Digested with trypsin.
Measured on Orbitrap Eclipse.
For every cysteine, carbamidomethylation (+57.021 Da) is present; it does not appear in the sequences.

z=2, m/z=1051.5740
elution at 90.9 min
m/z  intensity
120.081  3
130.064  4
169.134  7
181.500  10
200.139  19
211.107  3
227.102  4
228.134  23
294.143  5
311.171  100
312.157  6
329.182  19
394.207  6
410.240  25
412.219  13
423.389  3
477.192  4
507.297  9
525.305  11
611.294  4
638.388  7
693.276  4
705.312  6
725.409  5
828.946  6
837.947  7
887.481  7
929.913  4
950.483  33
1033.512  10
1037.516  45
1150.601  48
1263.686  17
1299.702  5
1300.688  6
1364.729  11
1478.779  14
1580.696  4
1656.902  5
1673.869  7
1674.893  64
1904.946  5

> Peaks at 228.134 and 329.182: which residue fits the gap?
The residue mass of threonine (T) is 101.048, which matches the gap of 101.048.

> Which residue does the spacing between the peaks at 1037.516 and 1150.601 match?
The gap amounts to 113.085; the matching residue is leucine or isoleucine (L/I) at residue mass 113.084.

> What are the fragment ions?
950.483 → y8
1037.516 → y9
1150.601 → y10
1263.686 → y11
1364.729 → y12
1478.779 → y13
1674.893 → y15
837.947 → y15^2+
887.481 → y16^2+
228.134 → b2
329.182 → b3
525.305 → b5
828.946 → y15-18^2+
211.107 → b2-17
311.171 → b3-18
312.157 → b3-17
410.240 → b4-18
507.297 → b5-18
200.139 → a2
412.219 → int. PVNT
638.388 → int. PVNTII
705.312 → int. PSYEEV

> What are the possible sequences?
NLTVPVNTIISPSYEEVVK (0.99)

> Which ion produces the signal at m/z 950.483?
Ion y8 is the peak at m/z 950.483: the last 8 residues (PSYEEVVK), charge 1+.